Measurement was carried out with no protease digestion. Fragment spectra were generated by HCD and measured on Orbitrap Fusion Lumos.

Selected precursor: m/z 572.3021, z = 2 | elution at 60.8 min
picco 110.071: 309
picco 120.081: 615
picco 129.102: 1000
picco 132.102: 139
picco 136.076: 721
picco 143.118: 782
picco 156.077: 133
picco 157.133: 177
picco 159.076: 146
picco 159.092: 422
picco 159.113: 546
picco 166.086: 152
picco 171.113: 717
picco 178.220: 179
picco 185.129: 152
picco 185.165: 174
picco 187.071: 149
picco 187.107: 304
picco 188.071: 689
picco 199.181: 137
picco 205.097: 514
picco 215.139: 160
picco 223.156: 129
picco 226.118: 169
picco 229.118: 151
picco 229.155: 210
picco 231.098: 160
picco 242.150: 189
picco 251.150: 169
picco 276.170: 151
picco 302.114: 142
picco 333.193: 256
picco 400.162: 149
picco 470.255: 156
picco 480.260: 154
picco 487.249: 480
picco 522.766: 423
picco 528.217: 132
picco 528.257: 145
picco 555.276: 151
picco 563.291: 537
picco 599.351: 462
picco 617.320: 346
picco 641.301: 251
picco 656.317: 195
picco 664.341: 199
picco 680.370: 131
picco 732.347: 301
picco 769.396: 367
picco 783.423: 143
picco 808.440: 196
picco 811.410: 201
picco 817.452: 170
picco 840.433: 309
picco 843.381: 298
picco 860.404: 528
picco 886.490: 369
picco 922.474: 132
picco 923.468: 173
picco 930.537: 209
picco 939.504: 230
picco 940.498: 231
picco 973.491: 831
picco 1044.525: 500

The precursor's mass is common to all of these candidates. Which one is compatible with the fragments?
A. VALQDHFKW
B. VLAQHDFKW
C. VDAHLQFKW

It's A: VALQDHFKW. Per candidate, the matched b and y ions number 15 for A, 11 for B and 9 for C.

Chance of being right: 99%
Ions assigned: {"973.491": "y7", "143.118": "a2", "171.113": "b2", "120.081": "immonium F", "563.291": "precursor-18^2+", "860.404": "y6", "205.097": "y1", "1044.525": "y8", "487.249": "y7^2+", "522.766": "y8^2+", "159.092": "immonium W", "617.320": "y4", "110.071": "immonium H", "732.347": "y5", "843.381": "y6-17", "333.193": "y2", "939.504": "b8", "811.410": "b7", "664.341": "b6", "242.150": "internal LQ", "157.133": "internal AL-28", "470.255": "b8^2+", "480.260": "y3", "185.129": "internal AL", "276.170": "internal FK", "400.162": "internal DHF", "528.257": "internal DHFK", "528.217": "internal QDHF", "922.474": "b8-17"}